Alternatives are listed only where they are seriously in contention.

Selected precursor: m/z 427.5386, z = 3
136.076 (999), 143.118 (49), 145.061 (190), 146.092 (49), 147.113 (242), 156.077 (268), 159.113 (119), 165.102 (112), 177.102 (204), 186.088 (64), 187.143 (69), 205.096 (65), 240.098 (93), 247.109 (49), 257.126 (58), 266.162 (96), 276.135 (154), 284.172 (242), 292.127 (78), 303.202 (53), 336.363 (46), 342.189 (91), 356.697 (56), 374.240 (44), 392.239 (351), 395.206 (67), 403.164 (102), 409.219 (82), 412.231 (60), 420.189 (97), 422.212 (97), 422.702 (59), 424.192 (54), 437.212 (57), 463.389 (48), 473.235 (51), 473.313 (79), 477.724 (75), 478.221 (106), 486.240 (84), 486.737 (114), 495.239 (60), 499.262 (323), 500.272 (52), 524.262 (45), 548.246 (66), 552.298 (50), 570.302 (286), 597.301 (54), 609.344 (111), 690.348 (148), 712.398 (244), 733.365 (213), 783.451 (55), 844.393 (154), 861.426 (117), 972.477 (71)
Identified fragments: 136.08: Y immonium, 145.06: b2, 147.11: y1, 177.10: internal-GF-CO, 205.10: internal-GF, 257.13: internal-QQ, 266.16: y2-H2O, 276.14: internal-FQ, 284.17: y2, 292.13: b3, 395.21: y3-NH3, 403.16: b4-NH3, 412.23: y3, 420.19: b4, 422.21: y7-H2O 2+, 422.70: y7-NH3 2+, 424.19: internal-ASQH, 486.24: y8-H2O 2+, 486.74: y8-NH3 2+, 495.24: y8 2+, 499.26: y4, 548.25: b5, 570.30: y5, 733.37: y6, 844.39: y7-NH3, 861.43: y7
Hits:
  SGFQQYASQHK (99%)
Mods: none
Molecular formula: C56H81N17O18
Calculated mass: 1279.5945 Da
Error: -0.5 ppm
Intensity explained: 60%
Bonds covered: 9 of 10
Species: Ramazzottius varieornatus
Measured neutral mass: 1279.594 Da
Residues the ladder does not order: S1-G2

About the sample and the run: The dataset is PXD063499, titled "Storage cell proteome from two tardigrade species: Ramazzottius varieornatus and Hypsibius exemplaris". The study covers Ramazzottius varieornatus and Hypsibius exemplaris. Conditions of this sample: material: storage cells; treatment: starved 48 h. Digestion was done with trypsin. Spectra from Orbitrap Exploris 480, fragmentation method HCD.